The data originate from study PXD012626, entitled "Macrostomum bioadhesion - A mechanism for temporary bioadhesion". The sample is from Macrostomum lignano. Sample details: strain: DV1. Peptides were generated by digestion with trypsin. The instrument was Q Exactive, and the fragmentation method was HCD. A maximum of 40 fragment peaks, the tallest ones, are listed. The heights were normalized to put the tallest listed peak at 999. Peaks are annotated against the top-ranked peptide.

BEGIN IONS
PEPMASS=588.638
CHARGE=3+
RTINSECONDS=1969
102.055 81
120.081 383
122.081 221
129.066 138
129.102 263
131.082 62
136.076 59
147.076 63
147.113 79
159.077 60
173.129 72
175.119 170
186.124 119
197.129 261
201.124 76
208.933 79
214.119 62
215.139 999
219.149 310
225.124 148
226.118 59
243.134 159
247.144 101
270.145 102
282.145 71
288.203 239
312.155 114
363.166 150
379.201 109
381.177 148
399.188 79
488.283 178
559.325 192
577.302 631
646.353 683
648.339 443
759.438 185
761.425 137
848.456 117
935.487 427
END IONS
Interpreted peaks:
y_1	175.119
y_2	288.203
y_4	488.283
y_5	559.325
y_6	646.353
y_7	759.438
b_2	247.144
a_2	219.149
imm. E	102.055
imm. F	120.081
Interpretation: VFDKDQNGTISAAELR
Estimated probability: 90%
Elemental formula: C75H122N22O27
Monoisotopic mass: 1762.8850 Da
Backbone bonds with an ion: 7 of 15
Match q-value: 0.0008
Looks chimeric with: EISSLAPTTMK (2+, m/z 589.31): y_1 147.113, b_2 243.134, y_3 379.201, y_5 577.302, y_6 648.339, y_7 761.425, y_8 848.456, y_9 935.487